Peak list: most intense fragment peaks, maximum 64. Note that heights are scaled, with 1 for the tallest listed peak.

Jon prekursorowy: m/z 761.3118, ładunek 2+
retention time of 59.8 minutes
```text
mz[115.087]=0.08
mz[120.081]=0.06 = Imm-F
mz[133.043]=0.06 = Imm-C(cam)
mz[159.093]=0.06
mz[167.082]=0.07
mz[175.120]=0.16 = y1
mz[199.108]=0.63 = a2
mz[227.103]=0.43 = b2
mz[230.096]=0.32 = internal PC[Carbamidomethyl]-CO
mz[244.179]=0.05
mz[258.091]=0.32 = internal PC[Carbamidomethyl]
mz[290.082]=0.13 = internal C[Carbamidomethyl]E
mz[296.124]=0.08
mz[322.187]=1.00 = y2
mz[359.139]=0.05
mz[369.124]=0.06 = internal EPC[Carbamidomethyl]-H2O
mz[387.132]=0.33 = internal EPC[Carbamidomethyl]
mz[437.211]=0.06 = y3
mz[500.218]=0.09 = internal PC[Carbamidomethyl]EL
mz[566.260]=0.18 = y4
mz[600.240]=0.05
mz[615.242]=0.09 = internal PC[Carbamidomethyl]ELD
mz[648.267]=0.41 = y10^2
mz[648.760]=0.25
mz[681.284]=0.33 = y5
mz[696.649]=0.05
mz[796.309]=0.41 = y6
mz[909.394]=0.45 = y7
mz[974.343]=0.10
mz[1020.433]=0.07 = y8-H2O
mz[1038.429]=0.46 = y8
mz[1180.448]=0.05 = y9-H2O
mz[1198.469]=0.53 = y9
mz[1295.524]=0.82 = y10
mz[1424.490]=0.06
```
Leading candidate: PEPC[Carbamidomethyl]ELDDEDFR (confident, 99%)
Mods: carbamidomethylation on C4; Formula: C63H92N16O26S; Monoisotopic mass: 1520.6089 Da; Backbone bonds with an ion: 10 of 11; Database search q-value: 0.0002; Protein match: Monocyte differentiation antigen CD14 (CD14, P08571); Observed mass: 1520.609 Da; Cleavage: one end was not made by the enzyme

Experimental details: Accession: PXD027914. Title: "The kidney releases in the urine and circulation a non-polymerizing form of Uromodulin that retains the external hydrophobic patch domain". The biological material was derived from Homo sapiens. The digest was prepared with trypsin. The fragments were produced by HCD.